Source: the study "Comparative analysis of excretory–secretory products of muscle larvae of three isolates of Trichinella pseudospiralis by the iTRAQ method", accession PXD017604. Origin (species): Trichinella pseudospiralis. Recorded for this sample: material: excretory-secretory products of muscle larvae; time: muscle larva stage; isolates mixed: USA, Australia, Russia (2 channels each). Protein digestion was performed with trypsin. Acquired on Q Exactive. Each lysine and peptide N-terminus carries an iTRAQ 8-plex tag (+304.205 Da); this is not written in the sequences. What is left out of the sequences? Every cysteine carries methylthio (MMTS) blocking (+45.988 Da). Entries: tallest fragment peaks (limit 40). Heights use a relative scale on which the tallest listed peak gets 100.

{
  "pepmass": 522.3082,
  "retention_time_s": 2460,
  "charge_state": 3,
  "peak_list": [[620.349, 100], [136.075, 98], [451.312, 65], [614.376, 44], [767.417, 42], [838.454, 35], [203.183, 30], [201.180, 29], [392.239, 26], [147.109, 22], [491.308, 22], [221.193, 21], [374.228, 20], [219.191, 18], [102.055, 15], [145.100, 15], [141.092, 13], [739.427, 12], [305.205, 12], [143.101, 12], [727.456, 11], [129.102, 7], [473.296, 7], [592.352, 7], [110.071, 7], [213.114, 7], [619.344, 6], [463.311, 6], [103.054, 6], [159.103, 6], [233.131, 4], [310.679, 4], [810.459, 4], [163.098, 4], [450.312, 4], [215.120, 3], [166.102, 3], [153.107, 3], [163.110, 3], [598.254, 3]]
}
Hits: {"SVEFALYK": "near certain"}
PTMs: only the fixed ones; Formula: C60[13C]14H117N15[15N]2O19; Theoretical neutral mass: 1563.9122 Da; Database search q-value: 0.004; Measured neutral mass: 1563.903 Da; Peptide ends: one end was not made by the enzyme
Fragment matches: 102.06 is E immonium, 136.08 is Y immonium, 392.24 is b1, 451.31 is y1, 463.31 is a2, 473.30 is b2-H2O, 491.31 is b2, 592.35 is a3, 614.38 is y2, 620.35 is b3, 727.46 is y3, 767.42 is b4, 810.46 is a5, 838.45 is b5